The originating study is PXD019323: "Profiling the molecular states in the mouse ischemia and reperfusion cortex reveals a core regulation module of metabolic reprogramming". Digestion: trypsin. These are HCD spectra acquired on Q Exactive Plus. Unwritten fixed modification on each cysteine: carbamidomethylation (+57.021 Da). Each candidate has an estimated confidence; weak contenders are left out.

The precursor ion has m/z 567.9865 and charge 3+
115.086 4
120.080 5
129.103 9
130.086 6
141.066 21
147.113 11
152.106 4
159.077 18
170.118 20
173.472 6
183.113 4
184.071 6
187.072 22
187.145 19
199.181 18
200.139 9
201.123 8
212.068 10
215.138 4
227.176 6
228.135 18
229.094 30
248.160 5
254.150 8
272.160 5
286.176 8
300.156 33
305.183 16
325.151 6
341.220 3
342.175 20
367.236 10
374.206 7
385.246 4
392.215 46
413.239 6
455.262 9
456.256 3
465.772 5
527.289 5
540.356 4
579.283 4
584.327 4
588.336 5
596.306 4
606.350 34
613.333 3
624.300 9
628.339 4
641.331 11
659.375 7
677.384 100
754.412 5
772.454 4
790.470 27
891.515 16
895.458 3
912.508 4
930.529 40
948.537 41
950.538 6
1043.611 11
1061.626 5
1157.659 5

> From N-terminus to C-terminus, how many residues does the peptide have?
A total of 16 residues.

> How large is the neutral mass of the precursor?
Neutral mass = 3 × (m/z − 1.00728) = 1700.938 Da.

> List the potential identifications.
ADLINNLGTIAK[hydroxyisobutyryl]SGTK, highly likely

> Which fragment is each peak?
  147.113 y1
  248.160 y2
  305.183 y3
  392.215 y4
  606.350 y5
  677.384 y6
  790.470 y7
  891.515 y8
  948.537 y9
  1061.626 y10
  588.336 y11^2
  187.072 b2
  300.156 b3
  413.239 b4
  527.289 b5
  641.331 b6
  754.412 b7
  129.103 y1-H2O
  130.086 y1-NH3
  374.206 y4-H2O
  659.375 y6-H2O
  772.454 y7-H2O
  930.529 y9-H2O
  465.772 y9-H2O^2
  1043.611 y10-H2O
  1157.659 y11-H2O
  624.300 b6-NH3
  895.458 b9-NH3
  159.077 a2
  272.160 a3
  385.246 a4
  613.333 a6
  187.145 TI-CO internal
  199.181 LI-CO internal
  200.139 IN-CO internal
  215.138 TI internal
  227.176 LI internal
  228.135 IN internal
  229.094 NN internal
  286.176 AK[hydroxyisobutyryl] internal
  341.220 LIN internal
  455.262 LINN internal

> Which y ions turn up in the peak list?
y1, y2, y3, y4, y5, y6, y7, y8, y9, y10 and y11.

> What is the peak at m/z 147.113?
Peak m/z 147.113 -> y1: the last residue (K), charge 1+.